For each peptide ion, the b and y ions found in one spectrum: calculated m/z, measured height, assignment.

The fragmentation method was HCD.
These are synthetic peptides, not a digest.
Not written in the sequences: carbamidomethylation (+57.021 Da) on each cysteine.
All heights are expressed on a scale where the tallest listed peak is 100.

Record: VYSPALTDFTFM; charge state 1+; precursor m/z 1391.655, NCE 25
631.345(50%) b(6)
994.488(76%) b(9)
1042.491(100%) y(9)
1095.536(49%) b(10)
1129.523(53%) y(10)
1242.604(40%) b(11)

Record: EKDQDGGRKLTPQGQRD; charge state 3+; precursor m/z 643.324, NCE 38
350.672(32%) y(6)²⁺
373.172(7%) b(3)
475.226(19%) y(4)
599.836(9%) y(10)²⁺
603.284(11%) y(5)
656.858(83%) y(12)²⁺
700.337(66%) y(6)
714.371(30%) y(13)²⁺
778.400(73%) y(14)²⁺
801.385(20%) y(7)
835.914(100%) y(15)²⁺
914.469(7%) y(8)
1042.564(7%) y(9)

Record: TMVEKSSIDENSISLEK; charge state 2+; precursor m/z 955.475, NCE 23
233.095(15%) b(2)
276.155(40%) y(2)
461.206(15%) b(4)
476.271(23%) y(4)
725.375(41%) y(13)²⁺
789.896(15%) y(14)²⁺
790.430(13%) y(7)
839.431(65%) y(15)²⁺
876.450(22%) b(8)
882.422(16%) b(16)²⁺
919.473(45%) y(8)
991.477(43%) b(9)
1034.500(60%) y(9)
1147.584(19%) y(10)
1234.616(55%) y(11)
1321.648(100%) y(12)

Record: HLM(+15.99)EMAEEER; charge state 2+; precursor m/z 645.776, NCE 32
175.119(18%) y(1)
251.150(100%) b(2)
304.162(27%) y(2)
398.186(2%) b(3)
433.204(10%) y(3)
527.228(5%) b(4)
562.247(5%) y(4)
577.247(4%) y(9)²⁺
633.284(14%) y(5)
658.269(5%) b(5)
729.306(5%) b(6)
764.324(20%) y(6)
858.348(5%) b(7)
893.367(37%) y(7)
987.391(5%) b(8)
1040.402(57%) y(8)
1116.434(2%) b(9)
1153.486(26%) y(9)

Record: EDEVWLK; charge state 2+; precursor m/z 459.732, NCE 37
147.113(100%) y(1)
245.077(28%) b(2)
260.197(92%) y(2)
273.176(8%) y(4)²⁺
374.119(5%) b(3)
446.276(71%) y(3)
545.345(24%) y(4)
674.387(7%) y(5)
789.414(4%) y(6)